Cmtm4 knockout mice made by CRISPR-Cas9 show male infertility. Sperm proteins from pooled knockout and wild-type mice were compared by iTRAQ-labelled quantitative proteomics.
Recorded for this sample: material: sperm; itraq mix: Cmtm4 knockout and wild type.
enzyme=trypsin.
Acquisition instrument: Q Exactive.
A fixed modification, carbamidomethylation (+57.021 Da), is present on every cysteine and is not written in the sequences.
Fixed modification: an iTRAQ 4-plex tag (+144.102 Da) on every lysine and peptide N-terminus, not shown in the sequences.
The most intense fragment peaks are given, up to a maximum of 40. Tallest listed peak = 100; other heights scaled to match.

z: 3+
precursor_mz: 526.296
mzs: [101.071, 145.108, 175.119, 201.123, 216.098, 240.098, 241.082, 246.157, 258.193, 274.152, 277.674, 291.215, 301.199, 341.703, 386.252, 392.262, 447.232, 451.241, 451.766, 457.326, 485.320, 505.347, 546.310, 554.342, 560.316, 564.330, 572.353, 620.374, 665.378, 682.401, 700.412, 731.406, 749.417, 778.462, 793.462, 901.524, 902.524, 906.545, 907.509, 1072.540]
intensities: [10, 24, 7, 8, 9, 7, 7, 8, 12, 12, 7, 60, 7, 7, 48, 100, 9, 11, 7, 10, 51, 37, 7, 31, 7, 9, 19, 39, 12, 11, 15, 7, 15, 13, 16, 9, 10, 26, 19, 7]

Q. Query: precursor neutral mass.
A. Neutral mass: 1575.866 Da; formula: (m/z − 1.00728) × 3.

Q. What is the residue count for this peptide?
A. 11 amino acid residues.

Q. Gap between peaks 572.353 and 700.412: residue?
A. The spacing of 128.059 matches glutamine (Q), whose residue mass is 128.059.

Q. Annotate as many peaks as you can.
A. 392.26: y2, 291.22: y1, 485.32: b3, 386.25: b2, 620.37: y4, 505.35: y3, 554.34: b4-H2O, 145.11: intact tag, 572.35: b4, 700.41: b5, 749.42: y5, 258.19: b1, 682.40: b5-H2O, 101.07: immonium Q, 457.33: a3, 216.10: SQ internal, 731.41: y5-H2O, 1072.54: b8

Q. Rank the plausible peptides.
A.
#1 LQVSQQEDITK (0.99)